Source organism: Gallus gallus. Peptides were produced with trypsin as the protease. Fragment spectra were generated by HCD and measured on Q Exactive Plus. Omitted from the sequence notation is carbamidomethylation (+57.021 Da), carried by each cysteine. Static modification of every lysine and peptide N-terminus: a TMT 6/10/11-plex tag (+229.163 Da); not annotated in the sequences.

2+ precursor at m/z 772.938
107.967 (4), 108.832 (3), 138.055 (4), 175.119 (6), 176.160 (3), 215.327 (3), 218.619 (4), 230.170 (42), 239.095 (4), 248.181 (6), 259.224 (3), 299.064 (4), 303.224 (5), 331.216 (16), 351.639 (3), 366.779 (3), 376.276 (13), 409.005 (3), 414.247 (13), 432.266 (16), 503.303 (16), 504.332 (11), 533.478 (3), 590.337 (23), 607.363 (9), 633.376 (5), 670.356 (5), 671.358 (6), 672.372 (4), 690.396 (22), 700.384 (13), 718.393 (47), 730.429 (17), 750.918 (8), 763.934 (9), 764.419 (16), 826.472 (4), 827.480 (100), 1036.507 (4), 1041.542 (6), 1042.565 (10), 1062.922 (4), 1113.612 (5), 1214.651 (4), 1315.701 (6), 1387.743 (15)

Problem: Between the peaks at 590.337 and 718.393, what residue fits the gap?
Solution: Taking the difference yields 128.056, in agreement with glutamine (Q), residue mass 128.059.

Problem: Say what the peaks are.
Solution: y5 = 827.48, b5 = 718.39, cleaved tag = 230.17, b4 = 590.34, a5 = 690.40, y4 = 730.43, b3 = 503.30, parent-17(2+) = 764.42, b2 = 432.27, b1 = 331.22, y1 = 376.28, b5-18 = 700.38, y5(2+) = 414.25, y2 = 504.33, y7 = 1042.57, parent-18(2+) = 763.93, b8 = 1041.54, a1 = 303.22, y8 = 1113.61, y3 = 633.38, y9 = 1214.65

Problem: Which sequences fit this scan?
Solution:
1) TTASQPPEQK: 99%

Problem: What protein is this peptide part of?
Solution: SR-related CTD associated factor 4 (SCAF4, A0A8V0YB20), residues 242 to 251.

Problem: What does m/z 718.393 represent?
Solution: The identity of the m/z 718.393 peak is b5: the first 5 residues (TTASQ), charge 1+.

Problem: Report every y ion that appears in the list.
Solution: y1, y2, y3, y4, y5, y7, y8 and y9.